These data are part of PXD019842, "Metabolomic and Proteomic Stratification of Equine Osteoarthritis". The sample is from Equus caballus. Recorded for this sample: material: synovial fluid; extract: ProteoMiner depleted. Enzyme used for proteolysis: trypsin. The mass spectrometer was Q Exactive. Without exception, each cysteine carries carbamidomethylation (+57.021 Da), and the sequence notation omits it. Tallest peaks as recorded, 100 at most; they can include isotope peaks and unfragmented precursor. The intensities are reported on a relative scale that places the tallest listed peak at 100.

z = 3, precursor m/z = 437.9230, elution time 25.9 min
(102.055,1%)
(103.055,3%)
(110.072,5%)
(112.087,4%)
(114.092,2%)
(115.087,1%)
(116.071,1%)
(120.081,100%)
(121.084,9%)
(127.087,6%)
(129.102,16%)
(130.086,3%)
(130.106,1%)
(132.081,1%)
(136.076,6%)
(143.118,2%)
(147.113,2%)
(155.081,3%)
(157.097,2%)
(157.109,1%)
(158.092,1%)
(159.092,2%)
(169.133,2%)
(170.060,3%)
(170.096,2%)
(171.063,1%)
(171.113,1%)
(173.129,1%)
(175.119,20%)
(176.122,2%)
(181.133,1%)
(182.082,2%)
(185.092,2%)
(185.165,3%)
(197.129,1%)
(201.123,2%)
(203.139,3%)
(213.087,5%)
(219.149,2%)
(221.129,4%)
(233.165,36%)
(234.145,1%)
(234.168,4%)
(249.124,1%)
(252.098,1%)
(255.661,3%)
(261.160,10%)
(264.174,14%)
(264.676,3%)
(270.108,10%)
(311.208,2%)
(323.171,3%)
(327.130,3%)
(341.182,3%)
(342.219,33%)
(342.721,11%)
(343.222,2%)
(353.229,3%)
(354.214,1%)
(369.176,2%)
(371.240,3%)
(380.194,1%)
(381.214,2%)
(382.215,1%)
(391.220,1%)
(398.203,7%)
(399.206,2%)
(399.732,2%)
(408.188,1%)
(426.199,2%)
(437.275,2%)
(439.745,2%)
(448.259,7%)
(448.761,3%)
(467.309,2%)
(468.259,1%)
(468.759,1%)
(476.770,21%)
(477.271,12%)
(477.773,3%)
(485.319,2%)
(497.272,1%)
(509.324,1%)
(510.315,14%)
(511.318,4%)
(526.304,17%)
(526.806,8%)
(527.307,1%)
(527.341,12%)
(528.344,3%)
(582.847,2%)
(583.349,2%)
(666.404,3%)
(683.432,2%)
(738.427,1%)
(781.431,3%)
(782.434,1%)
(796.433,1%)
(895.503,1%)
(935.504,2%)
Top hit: no peptide assigned
Observed mass: 1310.747 Da